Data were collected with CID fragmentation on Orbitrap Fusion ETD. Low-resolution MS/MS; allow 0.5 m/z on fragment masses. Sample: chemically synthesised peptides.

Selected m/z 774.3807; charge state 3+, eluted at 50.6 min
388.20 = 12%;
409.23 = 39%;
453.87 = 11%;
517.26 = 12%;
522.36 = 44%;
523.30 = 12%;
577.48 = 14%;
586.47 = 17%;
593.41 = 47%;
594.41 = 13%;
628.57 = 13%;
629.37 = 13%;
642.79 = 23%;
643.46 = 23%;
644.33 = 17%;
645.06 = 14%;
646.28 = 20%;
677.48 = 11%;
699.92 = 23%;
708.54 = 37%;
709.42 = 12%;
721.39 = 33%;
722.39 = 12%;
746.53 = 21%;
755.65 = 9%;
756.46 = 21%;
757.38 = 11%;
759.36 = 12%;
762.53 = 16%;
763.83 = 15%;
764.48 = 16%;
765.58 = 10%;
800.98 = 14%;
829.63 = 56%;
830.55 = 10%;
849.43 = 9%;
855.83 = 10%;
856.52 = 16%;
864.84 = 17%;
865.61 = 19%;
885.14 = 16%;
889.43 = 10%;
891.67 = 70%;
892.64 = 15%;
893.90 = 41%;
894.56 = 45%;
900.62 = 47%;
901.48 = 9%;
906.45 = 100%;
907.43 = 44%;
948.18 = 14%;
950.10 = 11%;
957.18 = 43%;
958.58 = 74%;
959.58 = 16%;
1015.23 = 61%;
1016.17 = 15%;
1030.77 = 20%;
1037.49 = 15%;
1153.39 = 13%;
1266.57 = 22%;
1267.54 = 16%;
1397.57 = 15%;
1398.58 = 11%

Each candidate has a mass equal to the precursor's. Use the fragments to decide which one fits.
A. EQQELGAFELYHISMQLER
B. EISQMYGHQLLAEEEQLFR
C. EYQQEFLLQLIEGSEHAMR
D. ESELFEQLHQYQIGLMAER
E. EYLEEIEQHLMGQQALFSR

E, i.e. EYLEEIEQHLMGQQALFSR.

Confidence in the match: almost certain
Peaks accounted for:
y8+ or b7+: 906.45
y16++: 958.58
b15-H2O++: 891.67
y17++: 1015.23
y14++: 829.63
y5+: 593.41
b15++: 900.62
y4+: 522.36
b16++: 957.18
y15++: 893.90
y3+: 409.23
y12++ or b11++: 708.54
y6+: 721.39
b10++: 642.79
b17++: 1030.77
b5-H2O+: 646.28
b14++: 864.84
b9++: 586.47
y15-H2O++: 885.14
y9+: 1037.49
b16-H2O++: 948.18
b13++: 800.98
b9-H2O++: 577.48
y5+ iso1: 594.41
y4+ iso1: 523.30
y6+ iso1: 722.39
b6-H2O+: 759.36
b3-H2O+: 388.20
b4-H2O+: 517.26
y8++ or b7++: 453.87
y8-NH3+ or b7-NH3+: 889.43
y7+: 849.43